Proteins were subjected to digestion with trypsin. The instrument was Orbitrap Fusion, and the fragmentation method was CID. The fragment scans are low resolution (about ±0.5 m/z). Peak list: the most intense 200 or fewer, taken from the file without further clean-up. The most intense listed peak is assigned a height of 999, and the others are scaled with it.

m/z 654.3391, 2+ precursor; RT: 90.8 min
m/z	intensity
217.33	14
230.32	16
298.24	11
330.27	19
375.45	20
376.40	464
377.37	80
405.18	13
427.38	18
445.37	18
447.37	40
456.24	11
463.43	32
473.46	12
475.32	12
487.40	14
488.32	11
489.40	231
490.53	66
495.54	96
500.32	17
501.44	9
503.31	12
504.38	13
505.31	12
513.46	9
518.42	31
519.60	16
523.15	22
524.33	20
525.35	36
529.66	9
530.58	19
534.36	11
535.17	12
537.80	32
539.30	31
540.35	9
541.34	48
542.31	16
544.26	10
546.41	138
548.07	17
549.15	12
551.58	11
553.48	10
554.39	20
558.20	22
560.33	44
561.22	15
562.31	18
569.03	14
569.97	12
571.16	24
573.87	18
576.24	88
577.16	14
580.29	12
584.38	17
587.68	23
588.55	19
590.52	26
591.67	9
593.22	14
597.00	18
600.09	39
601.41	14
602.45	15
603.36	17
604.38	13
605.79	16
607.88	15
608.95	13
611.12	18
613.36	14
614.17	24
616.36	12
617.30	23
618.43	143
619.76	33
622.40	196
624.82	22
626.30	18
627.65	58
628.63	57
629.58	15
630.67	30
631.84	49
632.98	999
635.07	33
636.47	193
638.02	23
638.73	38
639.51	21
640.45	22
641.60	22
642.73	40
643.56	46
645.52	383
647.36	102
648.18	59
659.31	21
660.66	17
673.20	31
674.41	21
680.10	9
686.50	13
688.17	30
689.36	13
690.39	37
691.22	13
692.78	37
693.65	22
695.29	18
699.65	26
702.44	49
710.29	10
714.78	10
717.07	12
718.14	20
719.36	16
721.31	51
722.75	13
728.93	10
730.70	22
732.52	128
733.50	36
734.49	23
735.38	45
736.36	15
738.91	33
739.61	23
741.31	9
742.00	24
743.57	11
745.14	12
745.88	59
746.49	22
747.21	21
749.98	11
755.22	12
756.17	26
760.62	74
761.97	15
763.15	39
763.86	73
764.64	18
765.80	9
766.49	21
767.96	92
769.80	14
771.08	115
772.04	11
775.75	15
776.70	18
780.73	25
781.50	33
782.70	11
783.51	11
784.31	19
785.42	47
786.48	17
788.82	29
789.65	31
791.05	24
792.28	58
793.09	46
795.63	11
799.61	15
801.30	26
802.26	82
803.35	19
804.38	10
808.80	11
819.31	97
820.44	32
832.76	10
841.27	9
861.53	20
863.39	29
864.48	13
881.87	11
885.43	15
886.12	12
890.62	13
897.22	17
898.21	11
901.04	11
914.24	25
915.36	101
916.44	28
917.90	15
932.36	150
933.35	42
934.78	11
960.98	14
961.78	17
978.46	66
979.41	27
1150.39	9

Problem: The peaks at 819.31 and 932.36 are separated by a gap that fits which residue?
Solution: The gap comes to 113.05. The residue that fits is leucine or isoleucine (L/I), residue mass 113.08.

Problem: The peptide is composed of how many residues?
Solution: 9 residues in total.

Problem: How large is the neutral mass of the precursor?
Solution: 1306.664 Da, i.e. (m/z − 1.00728) × 2.

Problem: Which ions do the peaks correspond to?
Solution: 376.40 = y1 +K(+229.16), 489.40 = y2 +I, 618.43 = y3 +E, 732.52 = y4 +N, 978.46 = y6 +DM, 546.41 = y7^2 +I, 576.24 = b5, 690.39 = b6 +N, 819.31 = b7 +E, 932.36 = b8 +I, 558.20 = b5-H2O, 801.30 = b7-H2O, 802.26 = b7-NH3, 915.36 = b8-NH3, 645.52 = parent-H2O^2, 377.37 = y1 13C, 490.53 = y2 13C, 577.16 = b5 13C, 691.22 = b6 13C, 733.50 = y4 13C, 803.35 = b7-NH3 13C, 820.44 = b7 13C, 916.44 = b8-NH3 13C, 933.35 = b8 13C, 979.41 = y6 13C

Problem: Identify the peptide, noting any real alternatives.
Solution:
1. SEIDMNEIK(+229.16) | 0.99

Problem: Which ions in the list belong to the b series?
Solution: b5, b6, b7 and b8.

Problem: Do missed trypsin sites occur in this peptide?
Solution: There are none.